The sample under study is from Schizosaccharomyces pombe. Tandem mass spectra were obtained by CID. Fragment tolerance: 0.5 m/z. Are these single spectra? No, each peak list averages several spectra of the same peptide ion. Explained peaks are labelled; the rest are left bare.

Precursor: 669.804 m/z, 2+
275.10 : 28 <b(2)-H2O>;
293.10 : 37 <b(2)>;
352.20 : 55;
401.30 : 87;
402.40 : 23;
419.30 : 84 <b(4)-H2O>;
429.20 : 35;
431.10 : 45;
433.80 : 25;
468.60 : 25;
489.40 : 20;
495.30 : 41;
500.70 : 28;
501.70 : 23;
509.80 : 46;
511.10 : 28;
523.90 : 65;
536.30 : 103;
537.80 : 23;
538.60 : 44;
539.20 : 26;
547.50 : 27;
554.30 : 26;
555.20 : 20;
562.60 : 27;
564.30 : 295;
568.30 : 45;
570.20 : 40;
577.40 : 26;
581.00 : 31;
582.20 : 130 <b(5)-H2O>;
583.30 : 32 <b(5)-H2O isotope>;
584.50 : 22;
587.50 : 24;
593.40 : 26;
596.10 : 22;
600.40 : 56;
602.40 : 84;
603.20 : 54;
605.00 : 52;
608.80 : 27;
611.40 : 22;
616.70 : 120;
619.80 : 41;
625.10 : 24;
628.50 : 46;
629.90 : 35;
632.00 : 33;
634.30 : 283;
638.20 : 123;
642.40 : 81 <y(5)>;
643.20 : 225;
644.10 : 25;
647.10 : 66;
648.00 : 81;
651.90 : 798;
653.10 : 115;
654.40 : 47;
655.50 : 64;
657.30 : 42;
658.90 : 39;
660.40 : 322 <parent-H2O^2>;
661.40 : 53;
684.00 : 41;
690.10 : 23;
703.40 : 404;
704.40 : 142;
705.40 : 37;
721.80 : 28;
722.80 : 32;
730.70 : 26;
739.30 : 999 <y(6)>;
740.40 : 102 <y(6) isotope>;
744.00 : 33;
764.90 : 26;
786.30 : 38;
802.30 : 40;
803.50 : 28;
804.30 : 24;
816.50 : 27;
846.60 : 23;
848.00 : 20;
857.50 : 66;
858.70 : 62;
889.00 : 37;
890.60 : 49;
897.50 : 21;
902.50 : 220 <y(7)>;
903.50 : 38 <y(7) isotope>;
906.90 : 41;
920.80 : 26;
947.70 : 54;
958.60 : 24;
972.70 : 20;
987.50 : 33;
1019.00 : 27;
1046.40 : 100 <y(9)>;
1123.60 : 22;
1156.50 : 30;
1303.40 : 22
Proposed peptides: {"EYGSYPFNSFK": "99%"}
Mods: none; Elemental formula: C64H83N13O19; Calculated mass: 1337.5928 Da; Share of listed intensity explained: 28%; From protein: Transcription initiation factor TFIID subunit 2 (taf2, P87121); Residues whose order the peaks leave open: E1-Y2, G3-S4, F7-K11